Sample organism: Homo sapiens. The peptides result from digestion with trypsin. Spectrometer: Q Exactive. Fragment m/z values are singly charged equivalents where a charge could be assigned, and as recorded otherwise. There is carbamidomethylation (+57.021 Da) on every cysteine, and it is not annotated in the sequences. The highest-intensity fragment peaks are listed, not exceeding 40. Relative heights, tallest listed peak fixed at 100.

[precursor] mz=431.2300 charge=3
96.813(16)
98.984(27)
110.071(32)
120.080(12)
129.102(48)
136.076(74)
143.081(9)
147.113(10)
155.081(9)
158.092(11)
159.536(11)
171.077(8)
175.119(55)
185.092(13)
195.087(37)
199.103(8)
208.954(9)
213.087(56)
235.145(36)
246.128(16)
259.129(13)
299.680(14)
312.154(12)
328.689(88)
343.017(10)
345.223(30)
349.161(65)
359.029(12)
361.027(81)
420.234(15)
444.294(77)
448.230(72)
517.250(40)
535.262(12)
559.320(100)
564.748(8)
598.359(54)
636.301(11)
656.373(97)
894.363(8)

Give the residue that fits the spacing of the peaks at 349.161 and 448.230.
A difference of 99.069 is observed; it matches valine (V), residue mass 99.068.

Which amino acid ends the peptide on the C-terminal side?
Arginine [R].

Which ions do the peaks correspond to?
110.07: imm H, 155.08: int GP, 158.09: y1-NH3, 175.12: y1, 185.09: int PD-CO, 195.09: b2, 213.09: int PD, 259.13: b6-H2O++, 312.15: int PDV, 328.69: y6++, 345.22: y3, 349.16: b4, 420.23: a5, 444.29: y4, 448.23: b5, 517.25: b6-H2O, 535.26: b6, 559.32: y5, 636.30: b7, 656.37: y6

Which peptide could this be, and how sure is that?
HGPGVSTPDVAVR, 99%

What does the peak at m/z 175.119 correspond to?
m/z 175.119 is due to y1, that is, the last residue (R), charge 1+.

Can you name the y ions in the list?
y1, y3, y4, y5 and y6.

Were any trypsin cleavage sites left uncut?
Zero missed sites.

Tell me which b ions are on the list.
b2, b4, b5, b6 and b7.